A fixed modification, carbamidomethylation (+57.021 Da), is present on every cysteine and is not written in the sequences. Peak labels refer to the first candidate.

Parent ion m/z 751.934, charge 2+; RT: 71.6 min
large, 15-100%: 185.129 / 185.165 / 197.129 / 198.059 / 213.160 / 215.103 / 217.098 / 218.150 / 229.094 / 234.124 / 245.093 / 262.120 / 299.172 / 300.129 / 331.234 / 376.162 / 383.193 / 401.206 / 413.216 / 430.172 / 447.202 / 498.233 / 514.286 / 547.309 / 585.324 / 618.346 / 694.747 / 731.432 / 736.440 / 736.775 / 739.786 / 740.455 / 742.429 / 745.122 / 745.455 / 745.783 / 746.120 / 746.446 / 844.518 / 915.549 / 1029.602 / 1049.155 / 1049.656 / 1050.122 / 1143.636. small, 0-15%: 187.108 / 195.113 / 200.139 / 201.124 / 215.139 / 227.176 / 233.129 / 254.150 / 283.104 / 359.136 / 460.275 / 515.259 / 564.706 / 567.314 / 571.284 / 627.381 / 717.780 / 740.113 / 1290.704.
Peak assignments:
185.165	a2
200.139	y2-H2O
201.124	y2-NH3
213.160	b2
218.150	y2
299.172	NAI internal
300.129	NNA internal
331.234	y3
376.162	FNN internal
401.206	LASE internal
413.216	NNAI internal
447.202	FNNA internal
460.275	y4
547.309	y5
571.284	b5-NH3
618.346	y6
731.432	y7
844.518	y8
915.549	y9
1029.602	y10
1143.636	y11
1290.704	y12
Candidates, best first:
  LVFNNAILASEIAK (confidence 99%)
PTMs: none; Calculated mass: 1501.8504 Da; Explained intensity: 47%; Backbone bonds with an ion: 11 of 13; Observed mass: 1501.853 Da; Termini: one end was not made by the enzyme

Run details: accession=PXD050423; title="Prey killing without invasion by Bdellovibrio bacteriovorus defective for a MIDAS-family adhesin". The digesting enzyme was trypsin. Peptides were fragmented with HCD and the spectra were recorded on Q Exactive.